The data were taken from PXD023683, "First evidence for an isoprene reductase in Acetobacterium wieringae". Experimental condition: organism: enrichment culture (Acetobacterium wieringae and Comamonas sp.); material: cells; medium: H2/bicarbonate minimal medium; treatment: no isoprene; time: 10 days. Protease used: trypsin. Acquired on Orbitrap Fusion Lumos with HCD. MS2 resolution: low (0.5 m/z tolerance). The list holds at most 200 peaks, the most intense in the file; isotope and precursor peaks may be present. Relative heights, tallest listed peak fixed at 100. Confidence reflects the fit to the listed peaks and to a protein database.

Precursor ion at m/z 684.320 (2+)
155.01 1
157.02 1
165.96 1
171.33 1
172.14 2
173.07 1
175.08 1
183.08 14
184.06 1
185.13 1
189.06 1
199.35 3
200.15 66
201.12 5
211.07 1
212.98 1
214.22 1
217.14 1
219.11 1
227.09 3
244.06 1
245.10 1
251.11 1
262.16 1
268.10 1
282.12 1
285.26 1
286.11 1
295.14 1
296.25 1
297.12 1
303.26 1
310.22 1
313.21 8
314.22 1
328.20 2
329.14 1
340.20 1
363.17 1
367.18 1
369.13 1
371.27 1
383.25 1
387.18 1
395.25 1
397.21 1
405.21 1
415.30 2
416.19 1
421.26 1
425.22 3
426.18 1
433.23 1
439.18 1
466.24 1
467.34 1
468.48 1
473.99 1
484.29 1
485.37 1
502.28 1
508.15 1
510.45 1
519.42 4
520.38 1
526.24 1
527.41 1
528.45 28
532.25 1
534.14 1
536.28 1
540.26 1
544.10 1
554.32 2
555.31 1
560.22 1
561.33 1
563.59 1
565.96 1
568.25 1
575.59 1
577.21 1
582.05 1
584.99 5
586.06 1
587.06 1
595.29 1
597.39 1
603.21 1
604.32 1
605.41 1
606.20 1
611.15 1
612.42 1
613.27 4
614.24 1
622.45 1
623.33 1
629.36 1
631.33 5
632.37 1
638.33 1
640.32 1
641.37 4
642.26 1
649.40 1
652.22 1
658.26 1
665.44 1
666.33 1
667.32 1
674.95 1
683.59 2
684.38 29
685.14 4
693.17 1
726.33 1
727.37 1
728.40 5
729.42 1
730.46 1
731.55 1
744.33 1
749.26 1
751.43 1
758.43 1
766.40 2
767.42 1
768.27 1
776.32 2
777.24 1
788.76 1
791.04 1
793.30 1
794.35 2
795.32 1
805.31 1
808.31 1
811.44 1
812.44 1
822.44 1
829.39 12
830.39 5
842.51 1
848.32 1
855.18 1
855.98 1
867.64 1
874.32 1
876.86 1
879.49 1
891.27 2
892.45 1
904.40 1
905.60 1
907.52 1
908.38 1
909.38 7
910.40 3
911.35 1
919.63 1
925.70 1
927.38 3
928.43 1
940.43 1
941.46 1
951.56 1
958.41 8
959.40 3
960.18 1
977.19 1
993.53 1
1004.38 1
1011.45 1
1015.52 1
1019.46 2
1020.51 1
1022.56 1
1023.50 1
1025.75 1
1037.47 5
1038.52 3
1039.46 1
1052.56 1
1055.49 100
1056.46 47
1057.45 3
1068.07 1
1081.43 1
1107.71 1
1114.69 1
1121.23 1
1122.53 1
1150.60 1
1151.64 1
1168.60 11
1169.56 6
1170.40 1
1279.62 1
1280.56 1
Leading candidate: AQIPETSSEYDK (almost certain)
Modifications: none | Theoretical neutral mass: 1366.6252 Da | Intensity explained: 67% | Cleavages seen: 8 of 11 | Precursor neutral mass: 1366.625 Da | Order not fixed by the main ion series: A1-Q2, Y10-K12
Annotated peaks: 1055.49: y9, 200.15: b2, 1056.46: y9 iso1, 528.45: y9++, 183.08: b2-NH3, 829.39: y7, 1168.60: y10, 313.21: b3, 958.41: y8, 1169.56: y10 iso1, 584.99: y10++, 1037.47: y9-H2O, 830.39: y7 iso1, 728.40: y6, 519.42: y9-H2O++, 641.37: y5, 425.22: y3, 959.40: y8 iso1, 554.32: y4, 172.14: a2, 426.18: y3 iso1, 729.42: y6 iso1, 642.26: y5 iso1, 555.31: y4 iso1